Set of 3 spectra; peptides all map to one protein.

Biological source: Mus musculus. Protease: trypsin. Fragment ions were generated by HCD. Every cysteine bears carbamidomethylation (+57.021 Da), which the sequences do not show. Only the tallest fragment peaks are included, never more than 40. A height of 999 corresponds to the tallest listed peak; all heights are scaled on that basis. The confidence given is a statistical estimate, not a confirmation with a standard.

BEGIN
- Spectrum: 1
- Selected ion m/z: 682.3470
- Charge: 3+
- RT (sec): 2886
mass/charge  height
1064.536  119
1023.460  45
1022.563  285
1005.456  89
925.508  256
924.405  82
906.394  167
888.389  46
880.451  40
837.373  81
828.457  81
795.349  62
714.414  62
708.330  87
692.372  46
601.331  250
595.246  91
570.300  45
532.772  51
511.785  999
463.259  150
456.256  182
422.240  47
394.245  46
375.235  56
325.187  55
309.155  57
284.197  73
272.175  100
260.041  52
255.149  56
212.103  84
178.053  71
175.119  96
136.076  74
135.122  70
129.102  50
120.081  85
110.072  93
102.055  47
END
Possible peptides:
1. LDHNDLESVPPNLPESLR: secure, 99%
Explained peaks:
ion	m/z
y9²⁺	511.785
y9	1022.563
y8	925.508
y5	601.331
b8-H2O	906.394
y8²⁺	463.259
y1	175.119
H immonium	110.072
b5	595.246
b9-H2O	1005.456
b6	708.330
internal-PN	212.103
b8	924.405
y7	828.457
b7	837.373
y6	714.414
internal-PPN	309.155
y3	375.235
internal-PNL	325.187
E immonium	102.055
internal-PPNL	422.240

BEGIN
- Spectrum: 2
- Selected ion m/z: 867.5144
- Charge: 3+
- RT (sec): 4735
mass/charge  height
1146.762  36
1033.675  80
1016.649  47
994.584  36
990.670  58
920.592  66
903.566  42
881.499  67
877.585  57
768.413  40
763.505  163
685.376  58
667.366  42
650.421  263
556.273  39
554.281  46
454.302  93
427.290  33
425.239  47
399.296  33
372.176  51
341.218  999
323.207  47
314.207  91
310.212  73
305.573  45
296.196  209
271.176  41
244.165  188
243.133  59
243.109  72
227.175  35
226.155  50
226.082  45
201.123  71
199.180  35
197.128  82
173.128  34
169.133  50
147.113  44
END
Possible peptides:
1. LSLLEELTLAENQLLR(cit)LPVLPPK: probable, 90%
Explained peaks:
ion	m/z
y3	341.218
y6	650.421
b3-H2O	296.196
y2	244.165
y7	763.505
y4	454.302
b3	314.207
internal-PV	197.128
y9	1033.675
internal-LPV	310.212
internal-NQ	243.109
b2	201.123
b8-H2O	881.499
y8	920.592
internal-LE	243.133
b6	685.376
internal-LEE	372.176
internal-PV-CO	169.133
y2-H2O	226.155
y9-NH3	1016.649
y3-H2O	323.207
y1	147.113
y8-NH3	903.566
b6-H2O	667.366
internal-LR(cit)	271.176
y10	1146.762
b9-H2O	994.584
internal-LL	227.175
internal-LL-CO	199.180
a2	173.128
a4	399.296
b4	427.290

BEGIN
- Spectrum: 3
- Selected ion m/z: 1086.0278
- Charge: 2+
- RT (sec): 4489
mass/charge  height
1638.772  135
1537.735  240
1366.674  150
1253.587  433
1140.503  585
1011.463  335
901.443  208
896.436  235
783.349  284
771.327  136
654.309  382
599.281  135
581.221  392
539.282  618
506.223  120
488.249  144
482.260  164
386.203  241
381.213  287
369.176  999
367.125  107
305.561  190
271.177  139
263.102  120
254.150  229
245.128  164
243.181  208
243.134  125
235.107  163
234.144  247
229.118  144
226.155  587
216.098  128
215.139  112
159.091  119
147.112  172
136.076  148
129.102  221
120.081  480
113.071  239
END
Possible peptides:
1. R(cit)LDFTGNLIEDIEDGTFSK: probable, 90%
Explained peaks:
ion	m/z
b3-NH3	369.176
y5	539.282
y10	1140.503
F immonium	120.081
y11	1253.587
y6	654.309
y9	1011.463
y3	381.213
y7	783.349
y2	234.144
b3	386.203
y14	1537.735
y8	896.436
b2-NH3	254.150
y1-H2O	129.102
b8-NH3	901.443
a2	243.181
y1	147.112
y4	482.260
internal-FS	235.107
y12	1366.674
internal-LD	229.118
b2	271.177
y15	1638.772
internal-IE	243.134
internal-DF	263.102
internal-IE-CO	215.139

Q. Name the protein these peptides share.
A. Mimecan (Ogn, Q62000).

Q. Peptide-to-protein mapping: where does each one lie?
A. RLDFTGNLIEDIEDGTFSK (147-165), LSLLEELTLAENQLLRLPVLPPK (166-188), LDHNDLESVPPNLPESLR (220-237).

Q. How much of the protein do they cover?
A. 20% of the sequence (60 out of 298 residues).